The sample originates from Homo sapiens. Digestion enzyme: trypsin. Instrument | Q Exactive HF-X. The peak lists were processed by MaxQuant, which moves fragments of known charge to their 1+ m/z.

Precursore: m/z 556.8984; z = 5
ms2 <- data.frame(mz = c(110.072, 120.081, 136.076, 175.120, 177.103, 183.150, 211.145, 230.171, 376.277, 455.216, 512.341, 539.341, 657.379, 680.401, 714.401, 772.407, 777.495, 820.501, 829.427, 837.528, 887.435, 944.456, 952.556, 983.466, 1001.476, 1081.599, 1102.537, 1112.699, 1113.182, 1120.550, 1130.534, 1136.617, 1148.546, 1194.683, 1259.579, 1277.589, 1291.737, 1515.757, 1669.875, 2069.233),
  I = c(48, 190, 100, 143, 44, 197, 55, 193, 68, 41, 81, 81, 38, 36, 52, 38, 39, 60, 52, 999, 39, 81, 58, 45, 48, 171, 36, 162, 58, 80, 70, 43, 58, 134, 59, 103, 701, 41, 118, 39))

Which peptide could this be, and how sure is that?
GPK[TMT6plex]SDDDGFEIVPIEDPAK[TMT6plex]HR [firm, 99%]

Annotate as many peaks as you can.
imm H: 110.072
imm F: 120.081
y1: 175.120
PI-CO internal: 183.150
PI internal: 211.145
tag ion: 230.171
PIED internal: 455.216
b3: 512.341
PK[TMT6plex]SD internal: 657.379
b5: 714.401
PK[TMT6plex]SDD internal: 772.407
y5-NH3: 820.501
b6: 829.427
y5: 837.528
PK[TMT6plex]SDDD internal: 887.435
b7: 944.456
y6: 952.556
b8-H2O: 983.466
b8: 1001.476
y7: 1081.599
a9: 1120.550
b9-H2O: 1130.534
b9: 1148.546
y8: 1194.683
b10-H2O: 1259.579
b10: 1277.589
y9: 1291.737